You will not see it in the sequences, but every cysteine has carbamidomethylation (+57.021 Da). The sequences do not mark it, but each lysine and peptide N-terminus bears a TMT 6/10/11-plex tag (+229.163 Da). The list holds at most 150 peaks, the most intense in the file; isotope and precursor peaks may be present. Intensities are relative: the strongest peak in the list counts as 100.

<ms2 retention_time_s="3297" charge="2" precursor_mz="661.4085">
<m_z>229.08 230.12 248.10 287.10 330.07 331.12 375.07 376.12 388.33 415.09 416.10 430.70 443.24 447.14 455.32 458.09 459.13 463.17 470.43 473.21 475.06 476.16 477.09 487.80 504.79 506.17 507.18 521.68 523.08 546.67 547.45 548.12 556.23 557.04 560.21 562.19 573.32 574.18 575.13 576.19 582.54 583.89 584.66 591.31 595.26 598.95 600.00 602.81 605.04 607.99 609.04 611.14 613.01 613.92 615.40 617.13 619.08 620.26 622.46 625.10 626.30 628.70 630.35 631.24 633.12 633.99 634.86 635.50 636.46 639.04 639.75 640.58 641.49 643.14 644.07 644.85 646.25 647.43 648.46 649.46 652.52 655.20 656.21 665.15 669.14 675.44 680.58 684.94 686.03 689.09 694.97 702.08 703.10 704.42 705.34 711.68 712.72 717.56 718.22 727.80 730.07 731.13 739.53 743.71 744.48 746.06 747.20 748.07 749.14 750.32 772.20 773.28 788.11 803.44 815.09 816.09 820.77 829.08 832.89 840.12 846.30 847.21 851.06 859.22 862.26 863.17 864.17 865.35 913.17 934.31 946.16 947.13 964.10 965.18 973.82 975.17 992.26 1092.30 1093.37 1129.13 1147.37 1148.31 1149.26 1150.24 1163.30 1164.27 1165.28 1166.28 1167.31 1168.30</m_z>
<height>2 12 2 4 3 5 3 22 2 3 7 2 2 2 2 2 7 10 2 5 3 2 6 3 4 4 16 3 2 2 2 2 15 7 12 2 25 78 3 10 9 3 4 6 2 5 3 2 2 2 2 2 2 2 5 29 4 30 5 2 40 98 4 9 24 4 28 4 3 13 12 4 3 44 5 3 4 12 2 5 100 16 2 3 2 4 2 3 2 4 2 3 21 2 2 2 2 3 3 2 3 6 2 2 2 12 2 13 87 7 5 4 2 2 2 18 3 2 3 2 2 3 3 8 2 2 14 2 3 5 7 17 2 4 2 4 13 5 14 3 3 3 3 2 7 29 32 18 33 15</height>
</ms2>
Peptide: GTSTGIISK (90%)
Modified residues: only the fixed ones
Calculated mass: 1320.8019 Da
Precursor mass error: +0.4 ppm
Bonds covered: 5 of 8
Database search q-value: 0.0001
Species: Mus musculus
Stretches of unproven order: S3-G5
Explained peaks: 287.10 b(1); 376.12 y(1); 388.33 b(2); 463.17 y(2); 576.19 b(4) or y(3); 615.40 b(5)-18; 633.12 b(5); 633.99 b(5) M+1; 652.52 precursor-18(2+)

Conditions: The sample originates from Mus musculus. Proteolytic enzyme: trypsin. The method of fragmentation was CID. Low-resolution MS/MS; allow 0.5 m/z on fragment masses.